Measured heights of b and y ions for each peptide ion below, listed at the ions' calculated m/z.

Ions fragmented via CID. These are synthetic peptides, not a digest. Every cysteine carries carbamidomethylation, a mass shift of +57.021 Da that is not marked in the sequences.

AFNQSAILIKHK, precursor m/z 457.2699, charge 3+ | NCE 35
219.113 (9) <b2>
284.172 (1) <y2>
412.267 (1) <y3>
519.327 (5) <y9^2>
525.351 (1) <y4>
576.348 (100) <y10^2>
649.883 (6) <y11^2>

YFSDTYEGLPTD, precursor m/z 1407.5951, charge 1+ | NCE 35
445.229 (1) <y4>
513.198 (2) <b4>
614.246 (1) <b5>
631.293 (2) <y6>
777.309 (1) <b6>
794.357 (2) <y7>
895.404 (5) <y8>
906.352 (5) <b7>
963.373 (3) <b8>
1076.457 (100) <b9>
1244.532 (2) <y11>
1274.558 (9) <b11>

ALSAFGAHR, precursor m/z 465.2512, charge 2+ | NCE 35
175.119 (8) <y1>
185.128 (20) <b2>
272.160 (12) <b3>
294.156 (18) <y5^2>
312.178 (11) <y2>
329.675 (6) <y6^2>
343.198 (6) <b4>
373.191 (100) <y7^2>
378.195 (2) <b8^2>
383.215 (9) <y3>
429.733 (19) <y8^2>
440.236 (70) <y4>
490.266 (8) <b5>
547.287 (2) <b6>
587.305 (64) <y5>
618.325 (2) <b7>
658.342 (26) <y6>
745.374 (90) <y7>
755.383 (10) <b8>